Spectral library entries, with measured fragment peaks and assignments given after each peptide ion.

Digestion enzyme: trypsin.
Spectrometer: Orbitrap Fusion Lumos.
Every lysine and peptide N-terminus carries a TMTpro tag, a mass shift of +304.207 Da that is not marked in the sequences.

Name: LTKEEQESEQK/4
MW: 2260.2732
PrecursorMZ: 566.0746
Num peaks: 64
110.071 16
213.087 7
217.081 5 int. ES
226.825 12
230.170 10
240.097 9 int. EQ-H2O
241.082 7
258.107 4 int. EQ
281.188 6
281.678 7 y2-NH3++
290.193 4 y2++
305.214 20 tag ion
331.208 10
337.195 7
341.145 7
388.288 11
393.201 8
393.702 14
394.202 15
418.298 14 b1+
436.255 25
438.253 14
451.320 100 y1+
456.172 8
476.328 42 b3++
515.744 17
540.849 62 b4++
562.353 19 y2-NH3+
564.404 16
573.313 29
579.378 33 y2+
604.868 6
605.370 61 b5++
655.402 8
664.433 6
665.452 12
669.400 40 b6++
690.411 6 y3-H2O+
708.419 9 y3+
719.924 6
733.923 17 b7++
768.434 10 b8-H2O++
770.903 7
777.436 8 b8++
780.480 6
781.485 8
795.452 9 y4+
800.362 4
841.957 4 b9++
853.398 3
878.413 2
891.515 3
892.513 4
908.535 4
909.536 5
925.572 3
969.432 4
971.430 6
973.444 11
975.448 18
1025.566 3
1054.612 3
1122.617 3
1182.672 3
Confidence: 0.99

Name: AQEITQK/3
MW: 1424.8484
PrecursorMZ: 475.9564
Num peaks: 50
149.044 4
167.055 6
221.084 7
225.042 11
226.827 9
230.169 5
239.094 15
241.081 6
281.188 7
281.679 8 y2-NH3++
295.102 10
299.061 14
301.676 6
305.214 8 tag ion
313.113 3
317.180 2
332.204 2 y3-NH3++
348.256 3 a1+
369.121 9
376.251 30 b1+
388.288 5
393.278 6
406.728 1
415.241 2
424.245 8
434.256 1
450.317 2
451.319 50 y1+
464.275 1
503.307 1
504.309 42 b2+
513.310 1
561.370 3 y2-H2O+
562.351 16 y2-NH3+
579.377 23 y2+
589.363 1
605.356 17 a3+
616.324 3 b3-NH3+
619.372 2
632.349 4
633.352 100 b3+
662.413 2 y3-H2O+
680.425 30 y3+
718.440 4 a4+
720.416 1
732.383 2
746.435 11 b4+
800.425 1
829.472 2 b5-H2O+
847.483 2 b5+
Confidence: 0.99